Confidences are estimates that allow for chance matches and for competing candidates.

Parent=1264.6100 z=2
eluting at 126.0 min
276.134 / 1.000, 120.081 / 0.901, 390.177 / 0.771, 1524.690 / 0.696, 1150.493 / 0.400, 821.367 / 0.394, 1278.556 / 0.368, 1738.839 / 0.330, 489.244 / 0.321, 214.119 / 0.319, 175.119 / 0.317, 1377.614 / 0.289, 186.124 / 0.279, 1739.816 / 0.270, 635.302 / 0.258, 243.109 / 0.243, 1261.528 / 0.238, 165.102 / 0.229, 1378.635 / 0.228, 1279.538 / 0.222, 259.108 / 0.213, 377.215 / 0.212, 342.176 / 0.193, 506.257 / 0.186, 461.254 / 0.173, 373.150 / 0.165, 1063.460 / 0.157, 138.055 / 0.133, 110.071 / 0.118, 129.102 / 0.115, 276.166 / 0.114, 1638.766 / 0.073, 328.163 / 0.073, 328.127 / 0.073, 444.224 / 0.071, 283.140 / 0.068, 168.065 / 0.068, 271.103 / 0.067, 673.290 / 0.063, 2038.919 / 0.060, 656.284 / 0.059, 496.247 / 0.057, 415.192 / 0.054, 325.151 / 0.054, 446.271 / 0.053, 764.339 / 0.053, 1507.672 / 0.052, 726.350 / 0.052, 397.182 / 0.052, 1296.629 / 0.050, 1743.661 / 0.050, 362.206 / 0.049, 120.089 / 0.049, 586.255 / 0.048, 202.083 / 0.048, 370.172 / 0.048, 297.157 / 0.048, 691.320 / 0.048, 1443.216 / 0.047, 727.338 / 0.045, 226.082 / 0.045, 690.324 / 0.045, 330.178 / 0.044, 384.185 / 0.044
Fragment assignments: [(175.119, "y1+"), (276.166, "y2+"), (377.215, "y3+"), (506.257, "y4+"), (635.302, "y5+"), (764.339, "y6+"), (821.367, "y7+"), (1063.460, "y9+"), (1150.493, "y10+"), (1278.556, "y11+"), (1377.614, "y12+"), (1524.690, "y13+"), (1738.839, "y15+"), (276.134, "b2+"), (390.177, "b3+"), (489.244, "b4+"), (690.324, "b6+"), (1261.528, "y11-NH3+"), (1507.672, "y13-NH3+"), (259.108, "b2-NH3+"), (373.150, "b3-NH3+"), (586.255, "b5-NH3+"), (673.290, "b6-NH3+"), (461.254, "a4+"), (186.124, "internal-NV-CO"), (202.083, "internal-NS"), (214.119, "internal-NV"), (243.109, "internal-QN"), (328.163, "internal-NVN"), (342.176, "internal-QNV"), (362.206, "internal-TIF"), (415.192, "internal-NVNS"), (120.081, "imm. F"), (691.320, "b6+ isotope")]
Best match: FQNVNSVTIFVQSNQGEEETTR picked at isotope +1
Certainty: 90%
Lower-ranked matches: none
PTMs: none
Protein's organism: Homo sapiens
Observed mass: 2527.205 Da (M+1 peak)
Order not shown by the fragments: F1-Q2, N5-S6, T8-I9, N14-Q15

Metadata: The sample was obtained from Homo sapiens. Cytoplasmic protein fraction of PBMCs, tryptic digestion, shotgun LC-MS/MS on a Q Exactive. Experimental condition: material: peripheral blood mononuclear cells; treatment: inflammatory stimulation; extract: cytoplasmic protein fraction; method: Q Exactive, shotgun LC-MS/MS. The enzyme used for digestion was trypsin. For these spectra the fragmentation method was HCD.